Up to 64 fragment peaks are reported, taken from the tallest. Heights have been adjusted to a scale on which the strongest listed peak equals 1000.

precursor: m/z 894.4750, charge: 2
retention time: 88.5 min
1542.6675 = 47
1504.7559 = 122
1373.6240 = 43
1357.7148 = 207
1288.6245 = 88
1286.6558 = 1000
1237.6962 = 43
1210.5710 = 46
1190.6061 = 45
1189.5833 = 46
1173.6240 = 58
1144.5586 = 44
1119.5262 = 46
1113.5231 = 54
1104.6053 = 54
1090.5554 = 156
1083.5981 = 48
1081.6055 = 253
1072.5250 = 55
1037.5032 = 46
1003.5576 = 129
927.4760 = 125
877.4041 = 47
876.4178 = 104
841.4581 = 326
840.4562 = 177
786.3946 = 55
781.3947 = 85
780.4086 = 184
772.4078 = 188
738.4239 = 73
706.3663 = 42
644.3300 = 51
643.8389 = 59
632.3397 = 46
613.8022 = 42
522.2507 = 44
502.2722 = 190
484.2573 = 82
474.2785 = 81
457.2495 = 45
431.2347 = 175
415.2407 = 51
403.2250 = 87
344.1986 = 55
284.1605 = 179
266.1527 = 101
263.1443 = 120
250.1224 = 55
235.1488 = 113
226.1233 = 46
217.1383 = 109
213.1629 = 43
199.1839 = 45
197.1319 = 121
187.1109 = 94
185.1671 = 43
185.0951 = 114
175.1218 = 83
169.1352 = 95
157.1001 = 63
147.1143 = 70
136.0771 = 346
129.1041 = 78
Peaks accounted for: 175.12 is y1 +R | 780.41 is y6 | 927.48 is y7 +F | 1090.56 is y8 +Y | 1189.58 is y9 +V | 1286.66 is y10 +P | 643.84 is y10++ | 1357.71 is y11 +A | 1504.76 is y12 +F | 185.10 is b2 +SP | 284.16 is b3 +V | 431.23 is b4 +F | 502.27 is b5 +A | 1072.53 is y8-H2O | 266.15 is b3-H2O | 484.26 is b5-H2O | 157.10 is a2 | 474.28 is a5 | 169.14 is internal PV-CO | 197.13 is internal PV | 235.15 is internal VY-CO | 263.14 is internal VY | 344.20 is internal PVF | 415.24 is internal PVFA | 136.08 is imm Y
First choice: SPVFAPVYFPEELHR
Assignment confidence: 0.99
Modifications: none
Calculated mass: 1786.9043 Da
Precursor error: +17.4 ppm
Intensity explained: 56%
Cleavages seen: 9 of 14
Termini: one end was not made by the enzyme
Order not shown by the fragments: S1-P2, P10-H14

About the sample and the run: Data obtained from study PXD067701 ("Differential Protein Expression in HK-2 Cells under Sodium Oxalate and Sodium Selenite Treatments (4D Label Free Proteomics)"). The origin of the sample is Homo sapiens. Sample details: strain: HK-2; material: cells; treatment: sodium oxalate. Digestion protease: trypsin. Data were collected with HCD fragmentation on Q Exactive.